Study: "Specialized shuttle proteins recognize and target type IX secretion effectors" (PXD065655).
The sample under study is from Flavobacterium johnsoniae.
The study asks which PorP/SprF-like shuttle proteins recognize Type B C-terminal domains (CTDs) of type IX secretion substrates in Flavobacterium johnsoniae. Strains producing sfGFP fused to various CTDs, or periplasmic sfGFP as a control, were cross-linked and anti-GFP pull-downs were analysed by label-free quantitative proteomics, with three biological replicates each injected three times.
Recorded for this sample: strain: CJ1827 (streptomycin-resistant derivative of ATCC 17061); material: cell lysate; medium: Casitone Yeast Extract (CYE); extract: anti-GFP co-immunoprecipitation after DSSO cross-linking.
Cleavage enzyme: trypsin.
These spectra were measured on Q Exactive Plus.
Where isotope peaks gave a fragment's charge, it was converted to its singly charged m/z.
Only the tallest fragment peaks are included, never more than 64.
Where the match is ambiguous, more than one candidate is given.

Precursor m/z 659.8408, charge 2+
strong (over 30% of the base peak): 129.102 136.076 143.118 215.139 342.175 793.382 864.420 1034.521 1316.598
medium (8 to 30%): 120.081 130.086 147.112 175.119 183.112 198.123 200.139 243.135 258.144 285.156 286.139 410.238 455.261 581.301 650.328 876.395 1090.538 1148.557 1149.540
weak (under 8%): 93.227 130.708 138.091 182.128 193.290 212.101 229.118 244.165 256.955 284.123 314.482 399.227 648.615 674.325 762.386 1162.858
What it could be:
#1 [Carbamidomethyl]-INGIAPDTFGTR | fairly confident
Elemental formula: C57H91N17O19
Monoisotopic mass: 1317.6677 Da
Precursor mass error: -0.5 ppm
Matched intensity: 53%
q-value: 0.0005
Species: Flavobacterium johnsoniae
Identified fragments: 120.081 immonium F | 143.118 a1 | 175.119 y1 | 284.123 internal APD | 285.156 b2 | 342.175 b3 | 455.261 b4 | 581.301 y5 | 793.382 y7 | 864.420 y8 | 1034.521 y10 | 1148.557 y11